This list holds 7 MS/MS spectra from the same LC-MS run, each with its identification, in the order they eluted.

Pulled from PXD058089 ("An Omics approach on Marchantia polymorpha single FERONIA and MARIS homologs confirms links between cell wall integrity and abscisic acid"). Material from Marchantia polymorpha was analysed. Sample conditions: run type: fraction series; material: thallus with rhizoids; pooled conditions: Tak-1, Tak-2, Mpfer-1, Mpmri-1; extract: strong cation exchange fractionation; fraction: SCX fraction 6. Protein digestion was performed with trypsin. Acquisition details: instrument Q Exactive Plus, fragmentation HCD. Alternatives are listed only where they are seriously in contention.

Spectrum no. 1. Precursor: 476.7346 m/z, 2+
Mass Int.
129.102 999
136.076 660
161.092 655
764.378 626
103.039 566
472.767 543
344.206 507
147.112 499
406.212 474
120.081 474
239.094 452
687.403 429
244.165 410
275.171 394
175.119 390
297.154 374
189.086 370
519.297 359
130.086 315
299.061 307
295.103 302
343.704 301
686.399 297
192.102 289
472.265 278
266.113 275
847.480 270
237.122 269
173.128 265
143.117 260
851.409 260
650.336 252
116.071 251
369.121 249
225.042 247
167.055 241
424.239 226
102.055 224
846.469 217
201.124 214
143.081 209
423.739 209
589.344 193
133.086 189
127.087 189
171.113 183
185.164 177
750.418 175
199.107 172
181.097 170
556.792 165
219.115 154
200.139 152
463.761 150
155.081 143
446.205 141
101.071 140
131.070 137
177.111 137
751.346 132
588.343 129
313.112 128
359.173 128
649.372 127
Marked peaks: 147.112 (y1) | 275.171 (y3) | 406.212 (y4) | 519.297 (y5) | 650.336 (y6) | 764.378 (y7) | 851.409 (y8) | 189.086 (b2) | 129.102 (y1-H2O) | 130.086 (y1-NH3) | 200.139 (y2-H2O) | 201.124 (y2-NH3) | 161.092 (a2) | 359.173 (int NMI) | 446.205 (int SNMI)
Best match: TSNMIMGAK, probability 99%

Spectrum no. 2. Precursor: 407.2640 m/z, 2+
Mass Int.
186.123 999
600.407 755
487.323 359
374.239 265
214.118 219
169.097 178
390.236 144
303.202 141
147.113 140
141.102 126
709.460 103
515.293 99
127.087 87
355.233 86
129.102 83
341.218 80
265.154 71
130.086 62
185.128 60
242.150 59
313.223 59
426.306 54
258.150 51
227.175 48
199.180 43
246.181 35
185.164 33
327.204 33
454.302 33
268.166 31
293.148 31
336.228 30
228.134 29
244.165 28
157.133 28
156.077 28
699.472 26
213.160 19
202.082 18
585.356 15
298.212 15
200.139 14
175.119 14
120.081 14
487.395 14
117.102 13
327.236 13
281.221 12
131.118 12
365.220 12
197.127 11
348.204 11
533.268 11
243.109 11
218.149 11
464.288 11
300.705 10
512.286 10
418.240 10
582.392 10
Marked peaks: 147.113 (y1) | 246.181 (y2) | 303.202 (y3) | 374.239 (y4) | 487.323 (y5) | 244.165 (y5++) | 600.407 (y6) | 300.705 (y6++) | 699.472 (y7) | 214.118 (b2) | 327.204 (b3) | 129.102 (y1-H2O) | 130.086 (y1-NH3) | 186.123 (a2) | 157.133 (int LA-CO) | 185.128 (int LA) | 185.164 (int VI-CO) | 199.180 (int IL-CO) | 213.160 (int VI) | 227.175 (int IL) | 228.134 (int AGV) | 242.150 (int LAG) | 298.212 (int ILA) | 341.218 (int LAGV) | 355.233 (int ILAG)
Best match: NVILAGVK, probability 99%

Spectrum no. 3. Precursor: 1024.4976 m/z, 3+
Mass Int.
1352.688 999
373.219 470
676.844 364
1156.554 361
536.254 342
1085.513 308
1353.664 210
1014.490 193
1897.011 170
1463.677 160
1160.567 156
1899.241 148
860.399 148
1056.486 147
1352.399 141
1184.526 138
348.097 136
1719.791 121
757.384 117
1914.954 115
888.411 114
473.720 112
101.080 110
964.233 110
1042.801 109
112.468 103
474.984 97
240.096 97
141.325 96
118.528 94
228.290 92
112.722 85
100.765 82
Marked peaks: 373.219 (y3) | 757.384 (y6) | 1014.490 (y8) | 1085.513 (y9) | 1156.554 (y10) | 1352.688 (y12) | 676.844 (y12++) | 536.254 (b5) | 1160.567 (b11) | 1463.677 (b14) | 1719.791 (b16) | 860.399 (b16++)
Best match: GHQNVPILDGESSEQQPVAAEQQQQPTR, probability 90%

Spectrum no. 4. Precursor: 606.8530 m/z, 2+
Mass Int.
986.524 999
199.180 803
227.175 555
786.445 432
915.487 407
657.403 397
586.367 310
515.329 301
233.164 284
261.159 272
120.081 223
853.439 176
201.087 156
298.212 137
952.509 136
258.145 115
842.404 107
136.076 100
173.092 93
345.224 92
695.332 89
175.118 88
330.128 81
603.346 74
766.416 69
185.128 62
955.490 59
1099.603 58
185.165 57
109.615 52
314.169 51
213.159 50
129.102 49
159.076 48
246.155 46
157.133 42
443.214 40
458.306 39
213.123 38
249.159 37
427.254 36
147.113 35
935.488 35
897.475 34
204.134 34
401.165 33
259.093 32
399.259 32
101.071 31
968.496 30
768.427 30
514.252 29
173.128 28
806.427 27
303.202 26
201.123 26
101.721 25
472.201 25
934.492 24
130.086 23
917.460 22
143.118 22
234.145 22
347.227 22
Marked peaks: 175.118 (y1) | 246.155 (y2) | 345.224 (y3) | 458.306 (y4) | 515.329 (y5) | 586.367 (y6) | 657.403 (y7) | 786.445 (y8) | 915.487 (y9) | 986.524 (y10) | 1099.603 (y11) | 227.175 (b2) | 298.212 (b3) | 427.254 (b4) | 768.427 (y8-H2O) | 897.475 (y9-H2O) | 199.180 (a2) | 399.259 (a4) | 157.133 (int LA-CO) | 173.092 (int AE-CO) | 185.128 (int LA) | 185.165 (int IV-CO) | 201.087 (int AE) | 213.159 (int IV) | 259.093 (int EE) | 314.169 (int LAE) | 330.128 (int AEE) | 401.165 (int AEEA) | 443.214 (int LAEE)
Best match: LLAEEAAGIVAR, probability 99%
Further peaks fit a co-eluting peptide: SAVIFGYGDVGK, charge 2, m/z 606.82; its peaks: 147.113 (y1) | 159.076 (b2) | 204.134 (y2) | 258.145 (b3) | 303.202 (y3) | 695.332 (y7) | 842.404 (y8) | 955.490 (y9)

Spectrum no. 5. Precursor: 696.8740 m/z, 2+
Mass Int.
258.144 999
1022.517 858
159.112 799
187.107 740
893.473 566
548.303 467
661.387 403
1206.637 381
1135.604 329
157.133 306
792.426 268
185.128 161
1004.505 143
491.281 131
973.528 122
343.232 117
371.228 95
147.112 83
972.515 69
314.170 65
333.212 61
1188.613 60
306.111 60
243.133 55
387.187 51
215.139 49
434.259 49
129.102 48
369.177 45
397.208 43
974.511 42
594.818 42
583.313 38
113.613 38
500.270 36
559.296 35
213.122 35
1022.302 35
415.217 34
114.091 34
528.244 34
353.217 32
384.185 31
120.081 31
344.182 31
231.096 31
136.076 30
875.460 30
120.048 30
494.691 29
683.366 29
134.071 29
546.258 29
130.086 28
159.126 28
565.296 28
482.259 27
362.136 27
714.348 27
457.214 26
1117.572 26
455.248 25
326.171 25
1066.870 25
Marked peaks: 147.112 (y1) | 333.212 (y3) | 434.259 (y4) | 491.281 (y5) | 548.303 (y6) | 661.387 (y7) | 792.426 (y8) | 893.473 (y9) | 1022.517 (y10) | 1135.604 (y11) | 1206.637 (y12) | 187.107 (b2) | 258.144 (b3) | 371.228 (b4) | 500.270 (b5) | 129.102 (y1-H2O) | 130.086 (y1-NH3) | 875.460 (y9-H2O) | 1004.505 (y10-H2O) | 559.296 (y11-H2O++) | 594.818 (y12-H2O++) | 353.217 (b4-H2O) | 482.259 (b5-H2O) | 583.313 (b6-H2O) | 714.348 (b7-H2O) | 159.112 (a2) | 343.232 (a4) | 157.133 (int AI-CO) | 185.128 (int AI) | 215.139 (int IE-CO) | 231.096 (int ET) | 243.133 (int IE) | 314.170 (int AIE) | 326.171 (int IET-H2O) | 344.182 (int IET) | 362.136 (int ETM) | 415.217 (int AIET)
Best match: SVAIETMIGGTSVK, probability 99%

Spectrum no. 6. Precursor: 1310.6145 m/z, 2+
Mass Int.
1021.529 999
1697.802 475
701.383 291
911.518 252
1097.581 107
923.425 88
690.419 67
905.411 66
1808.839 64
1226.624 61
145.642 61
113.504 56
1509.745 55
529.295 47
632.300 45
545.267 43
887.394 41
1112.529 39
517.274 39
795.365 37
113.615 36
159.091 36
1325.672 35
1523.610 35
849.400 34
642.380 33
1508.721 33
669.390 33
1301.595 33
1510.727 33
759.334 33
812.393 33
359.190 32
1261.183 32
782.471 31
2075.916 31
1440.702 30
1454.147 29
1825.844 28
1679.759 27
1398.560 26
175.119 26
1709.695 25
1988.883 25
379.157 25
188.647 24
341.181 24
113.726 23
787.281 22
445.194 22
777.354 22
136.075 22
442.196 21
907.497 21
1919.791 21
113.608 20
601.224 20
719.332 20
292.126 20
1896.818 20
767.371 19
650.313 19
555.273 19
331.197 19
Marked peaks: 701.383 (y6) | 911.518 (y8) | 1097.581 (y10) | 1226.624 (y11) | 1325.672 (y12) | 1440.702 (y13) | 1697.802 (y15) | 849.400 (y15++) | 1825.844 (y16) | 545.267 (b5) | 632.300 (b6) | 795.365 (b7) | 923.425 (b8) | 1709.695 (b15) | 1808.839 (y16-NH3) | 777.354 (b7-H2O) | 905.411 (b8-H2O) | 517.274 (a5) | 767.371 (a7) | 1301.595 (prec-H2O++) | 292.126 (int YQ) | 359.190 (int STGL) | 379.157 (int SYQ) | 555.273 (int PNTEL) | 601.224 (int PC[+57.0215]DVE) | 136.075 (imm. Y) | 159.091 (imm. W)
Best match: WSTGLSYQPC[+57.0215]DVEGEPLPNTELK, probability 90%

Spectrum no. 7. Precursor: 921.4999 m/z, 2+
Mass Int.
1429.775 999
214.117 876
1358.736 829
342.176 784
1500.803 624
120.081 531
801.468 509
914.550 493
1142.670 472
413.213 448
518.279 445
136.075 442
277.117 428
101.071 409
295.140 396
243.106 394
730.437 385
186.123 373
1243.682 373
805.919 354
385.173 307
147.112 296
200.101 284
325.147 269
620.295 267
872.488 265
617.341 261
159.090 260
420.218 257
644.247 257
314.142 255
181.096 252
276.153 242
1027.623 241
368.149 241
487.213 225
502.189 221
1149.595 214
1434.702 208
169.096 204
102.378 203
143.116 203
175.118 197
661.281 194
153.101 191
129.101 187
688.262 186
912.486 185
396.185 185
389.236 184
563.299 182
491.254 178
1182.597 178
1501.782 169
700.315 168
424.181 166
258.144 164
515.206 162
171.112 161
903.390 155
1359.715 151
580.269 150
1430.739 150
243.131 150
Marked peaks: 147.112 (y1) | 276.153 (y2) | 389.236 (y3) | 518.279 (y4) | 617.341 (y5) | 730.437 (y6) | 801.468 (y7) | 914.550 (y8) | 1027.623 (y9) | 1142.670 (y10) | 1358.736 (y12) | 1429.775 (y13) | 1500.803 (y14) | 214.117 (b2) | 342.176 (b3) | 413.213 (b4) | 700.315 (b7) | 129.101 (y1-H2O) | 258.144 (y2-H2O) | 805.919 (y15-H2O++) | 325.147 (b3-NH3) | 396.185 (b4-NH3) | 186.123 (a2) | 912.486 (prec-H2O++) | 200.101 (int QA) | 243.106 (int NQ) | 243.131 (int EI) | 314.142 (int NQA) | 101.071 (imm. Q)
Best match: VNQAADTDILALVEIEK, probability 99%